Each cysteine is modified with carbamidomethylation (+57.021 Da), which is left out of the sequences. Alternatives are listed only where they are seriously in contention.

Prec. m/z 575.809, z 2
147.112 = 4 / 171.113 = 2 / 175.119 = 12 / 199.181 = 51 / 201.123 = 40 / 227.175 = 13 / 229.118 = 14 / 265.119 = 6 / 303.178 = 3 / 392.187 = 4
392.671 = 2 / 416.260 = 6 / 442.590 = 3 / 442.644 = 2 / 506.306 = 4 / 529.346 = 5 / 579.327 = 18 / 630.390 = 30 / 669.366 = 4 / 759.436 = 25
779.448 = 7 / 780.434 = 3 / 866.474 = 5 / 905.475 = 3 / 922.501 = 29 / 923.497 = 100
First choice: DLYETLLQR (confident, 99%)
Modifications: none
Chemical formula: C51H83N13O17
From protein: Pre-mRNA-splicing factor Syf1/CRNKL1-like C-terminal HAT-repeats domain-containing protein (syf-3, A9D4S6)
Species: Caenorhabditis elegans
Observed mass: 1149.603 Da
Order taken from the database: D1-L2
Assigned peaks:
mz,ion
175.119,y1
199.181,int. LL-CO
201.123,a2
227.175,int. LL
229.118,b2
303.178,y2
392.187,b3
416.260,y3
529.346,y4
630.390,y5
759.436,y6
905.475,y7-NH3
922.501,y7

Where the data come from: Organism: Caenorhabditis elegans. Recorded for this sample: material: whole worm lysate, RNA bait pulldown; time: gravid adult; medium: NGM plates with E. coli HB101. The digesting enzyme was trypsin. Instrument of acquisition: Q Exactive. The software merged each recognised isotope cluster into one peak at charge 1.